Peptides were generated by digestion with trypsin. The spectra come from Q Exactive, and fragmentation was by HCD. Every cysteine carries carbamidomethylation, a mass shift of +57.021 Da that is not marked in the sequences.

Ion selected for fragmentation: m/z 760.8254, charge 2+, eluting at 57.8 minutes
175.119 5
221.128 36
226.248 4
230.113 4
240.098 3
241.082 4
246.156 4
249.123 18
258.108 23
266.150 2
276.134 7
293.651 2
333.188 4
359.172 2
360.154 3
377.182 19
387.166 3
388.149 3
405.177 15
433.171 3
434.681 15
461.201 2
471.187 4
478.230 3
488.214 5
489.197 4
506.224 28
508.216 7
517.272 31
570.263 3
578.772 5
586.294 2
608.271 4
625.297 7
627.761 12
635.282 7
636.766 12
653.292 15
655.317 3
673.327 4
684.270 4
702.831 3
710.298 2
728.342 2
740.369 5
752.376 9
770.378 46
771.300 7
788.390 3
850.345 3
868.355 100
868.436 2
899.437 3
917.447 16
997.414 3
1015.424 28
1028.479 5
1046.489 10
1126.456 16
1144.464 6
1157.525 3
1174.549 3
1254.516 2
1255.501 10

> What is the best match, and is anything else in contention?
TFQEFPSS[+79.9663]PSSAR 99%

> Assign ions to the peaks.
y1 175.119
a2 221.128
internal QE-CO 230.113
internal QE-H2O 240.098
y2 246.156
b2 249.123
internal QE 258.108
internal FQ 276.134
y6-H3PO4++ 293.651
y3 333.188
b3-H2O 359.172
b3-NH3 360.154
b3 377.182
internal FQE-H2O 387.166
internal FQE 405.177
y8++ 434.681
internal EFPS 461.201
a4 478.230
b4-H2O 488.214
b4-NH3 489.197
b4 506.224
y9++ 508.216
y5 517.272
y6-H3PO4 586.294
a5 625.297
y11-H2O++ 627.761
b5-H2O 635.282
y11++ 636.766
b5 653.292
y7-H3PO4 673.327
y6 684.270
y12++ 710.298
y8-H3PO4 770.378
y7 771.300
y8-H2O 850.345
y8 868.355
y9-H3PO4 917.447
y9-H2O 997.414
y9 1015.424
y10-H3PO4 1046.489
y10-H2O 1126.456
y10 1144.464
y11-H3PO4 1174.549
y11-H2O 1254.516
y11-NH3 1255.501

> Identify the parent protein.
Protein kinase domain-containing protein (At5g57610, A0A178UE09), residues 251 to 263 (other genes whose proteins hold it: 1).

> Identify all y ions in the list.
y1, y2, y3, y5, y6, y7, y8, y9, y10, y11 and y12.

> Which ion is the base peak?
The peak at m/z 868.355 belongs to y8, i.e. the last 8 residues (PSSPSSAR), charge 1+.

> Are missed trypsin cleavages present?
No, none.